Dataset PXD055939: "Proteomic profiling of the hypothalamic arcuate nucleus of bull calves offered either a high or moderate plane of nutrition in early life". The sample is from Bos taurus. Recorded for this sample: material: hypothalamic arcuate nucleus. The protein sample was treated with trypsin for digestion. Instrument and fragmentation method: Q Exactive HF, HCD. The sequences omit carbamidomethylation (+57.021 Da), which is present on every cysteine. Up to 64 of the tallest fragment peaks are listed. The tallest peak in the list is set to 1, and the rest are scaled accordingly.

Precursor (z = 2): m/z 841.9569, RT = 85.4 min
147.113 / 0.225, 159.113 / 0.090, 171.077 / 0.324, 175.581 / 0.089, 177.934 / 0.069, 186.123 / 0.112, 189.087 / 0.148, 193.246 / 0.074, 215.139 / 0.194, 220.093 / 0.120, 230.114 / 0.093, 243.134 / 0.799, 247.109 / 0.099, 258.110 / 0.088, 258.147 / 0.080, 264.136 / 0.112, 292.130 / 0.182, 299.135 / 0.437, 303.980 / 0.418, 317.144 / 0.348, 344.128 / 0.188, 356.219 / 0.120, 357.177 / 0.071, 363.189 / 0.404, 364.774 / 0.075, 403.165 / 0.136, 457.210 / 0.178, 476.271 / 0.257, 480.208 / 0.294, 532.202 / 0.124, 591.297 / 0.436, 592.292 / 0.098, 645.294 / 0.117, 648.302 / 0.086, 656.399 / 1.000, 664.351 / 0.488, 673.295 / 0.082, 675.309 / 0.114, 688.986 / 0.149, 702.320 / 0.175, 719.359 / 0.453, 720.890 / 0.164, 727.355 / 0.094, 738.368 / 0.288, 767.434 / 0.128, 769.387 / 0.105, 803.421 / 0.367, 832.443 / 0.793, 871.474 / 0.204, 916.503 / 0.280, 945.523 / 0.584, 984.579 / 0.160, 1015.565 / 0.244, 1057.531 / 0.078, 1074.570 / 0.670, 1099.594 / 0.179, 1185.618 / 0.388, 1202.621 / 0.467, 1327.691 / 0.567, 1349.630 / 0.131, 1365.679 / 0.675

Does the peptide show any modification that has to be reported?
Nope.

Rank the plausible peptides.
IEIPMDLSQPPTITK
Confidence in the match: very strong, 99%

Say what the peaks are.
| m/z | ion |
|---|---|
| 656.399 | y6 |
| 243.134 | b2 |
| 1327.691 | y12 |
| 664.351 | y12^2+ |
| 147.113 | y1 |
| 871.474 | y8 |
| 215.139 | a2 |
| 344.128 | internal-PMD |
| 1099.594 | y10 |
| 457.210 | internal-IPMD |
| 720.890 | y13^2+ |
| 984.579 | y9 |
| 767.434 | y7-NH3 |
| 356.219 | b3 |